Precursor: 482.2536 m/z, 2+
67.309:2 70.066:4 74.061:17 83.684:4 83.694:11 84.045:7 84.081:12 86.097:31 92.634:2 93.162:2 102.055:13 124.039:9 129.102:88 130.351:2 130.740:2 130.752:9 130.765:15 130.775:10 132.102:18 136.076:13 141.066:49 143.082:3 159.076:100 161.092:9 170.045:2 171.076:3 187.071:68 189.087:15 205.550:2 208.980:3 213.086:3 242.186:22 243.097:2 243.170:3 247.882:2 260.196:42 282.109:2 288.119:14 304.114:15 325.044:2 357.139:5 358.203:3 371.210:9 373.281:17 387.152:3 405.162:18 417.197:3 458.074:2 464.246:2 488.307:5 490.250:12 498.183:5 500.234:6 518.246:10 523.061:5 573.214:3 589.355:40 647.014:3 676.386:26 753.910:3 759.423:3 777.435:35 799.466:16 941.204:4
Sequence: GETSTDLKL
ID confidence: 99%
Chemical formula: C40H70N10O17
Backbone bonds with an ion: 7 of 8
Taxon: Homo sapiens
Order taken from the database: G1-E2
Fragment assignments:
m/z 159.076: a2
m/z 187.071: b2
m/z 260.196: y2
m/z 589.355: y5
m/z 777.435: y7
m/z 86.097: immonium L/I
m/z 676.386: y6
m/z 242.186: y2-H2O
m/z 132.102: y1
m/z 405.162: int. TSTD
m/z 74.061: immonium T
m/z 373.281: y3
m/z 304.114: int. STD
m/z 189.087: int. TS
m/z 288.119: b3
m/z 102.055: immonium E
m/z 84.081: immonium K-NH3
m/z 161.092: int. TS-CO
m/z 84.045: immonium E-H2O
m/z 357.139: b4-H2O
m/z 488.307: y4
m/z 759.423: y7-H2O
m/z 417.197: int. STDL
m/z 171.076: int. TS-H2O
m/z 573.214: b6-H2O
m/z 243.170: y2-NH3

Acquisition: Material from Homo sapiens was analysed. Recorded for this sample: material: leukemic blasts; clinical group: acute myeloid leukemia; extract: MHC class I peptides. These peptides were analyzed without prior protease digestion. Spectrometer: Q Exactive HF.